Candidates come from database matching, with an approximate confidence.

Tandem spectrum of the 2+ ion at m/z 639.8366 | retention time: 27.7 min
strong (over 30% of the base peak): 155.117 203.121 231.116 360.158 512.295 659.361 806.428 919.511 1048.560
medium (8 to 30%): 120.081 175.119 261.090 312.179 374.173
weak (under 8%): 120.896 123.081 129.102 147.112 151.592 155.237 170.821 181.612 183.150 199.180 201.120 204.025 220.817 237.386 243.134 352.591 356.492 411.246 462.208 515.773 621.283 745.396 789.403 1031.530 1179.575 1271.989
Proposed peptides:
1. VMELFFTVHR - very high
Modifications: none
Elemental formula: C60H91N15O14S
Calculated mass: 1277.6591 Da
Precursor error: -0.3 ppm
Share of listed intensity explained: 81%
Order taken from the database: V1-M2
Fragment assignments: [(120.081, "imm. F"), (175.119, "y1"), (203.121, "a2"), (231.116, "b2"), (243.134, "internal EL"), (261.090, "internal ME"), (312.179, "y2"), (360.158, "b3"), (374.173, "internal MEL"), (411.246, "y3"), (512.295, "y4"), (515.773, "y8-H2O++"), (659.361, "y5"), (789.403, "y6-NH3"), (806.428, "y6"), (919.511, "y7"), (1031.530, "y8-NH3"), (1048.560, "y8")]

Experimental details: Sample species: Homo sapiens. The sample: run type: fraction series; strain: HEK293; material: cells; fraction: 20. Protease for the digest: trypsin. Fragmented by HCD.